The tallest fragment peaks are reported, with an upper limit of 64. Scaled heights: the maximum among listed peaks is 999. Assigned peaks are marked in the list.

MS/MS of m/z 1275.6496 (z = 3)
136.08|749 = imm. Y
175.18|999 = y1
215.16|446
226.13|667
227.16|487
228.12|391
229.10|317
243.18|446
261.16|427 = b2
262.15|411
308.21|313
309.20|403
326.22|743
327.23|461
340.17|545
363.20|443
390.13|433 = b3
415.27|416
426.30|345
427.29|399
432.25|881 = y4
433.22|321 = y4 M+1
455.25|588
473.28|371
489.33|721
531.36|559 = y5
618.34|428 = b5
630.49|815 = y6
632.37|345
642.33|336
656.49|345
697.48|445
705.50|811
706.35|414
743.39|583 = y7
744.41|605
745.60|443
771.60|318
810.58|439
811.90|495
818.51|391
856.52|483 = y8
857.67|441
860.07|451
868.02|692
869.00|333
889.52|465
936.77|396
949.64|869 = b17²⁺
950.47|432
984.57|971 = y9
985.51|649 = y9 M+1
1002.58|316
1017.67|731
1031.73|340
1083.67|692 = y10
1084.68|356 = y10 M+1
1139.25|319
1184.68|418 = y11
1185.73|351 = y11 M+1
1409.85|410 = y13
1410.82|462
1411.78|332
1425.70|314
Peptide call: YPELDLELITDHGNTADYVAANPQTVQLIVVGAER
Match confidence: 90%
Modifications: none
Molecular formula: C169H266N44O57
Theoretical neutral mass: 3823.9268 Da
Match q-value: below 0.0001
Protein: Universal stress protein family protein (MSMEG_5245, A0R2V3)
Position in protein: 214-248
Taxon: Mycolicibacterium smegmatis
Precursor neutral mass: 3823.927 Da

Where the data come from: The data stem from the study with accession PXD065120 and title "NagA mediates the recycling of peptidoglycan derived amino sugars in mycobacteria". The material is from Mycolicibacterium smegmatis. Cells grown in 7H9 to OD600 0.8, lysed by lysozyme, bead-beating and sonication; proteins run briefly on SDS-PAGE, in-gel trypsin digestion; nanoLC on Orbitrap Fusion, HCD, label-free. Conditions of this sample: material: whole cells; medium: Middlebrook 7H9; time: mid-exponential phase (OD600 0.8); genotype: wild type. Proteolysis: trypsin. Acquisition was done on Orbitrap Fusion. Expect fragment mass errors of up to 0.5 m/z.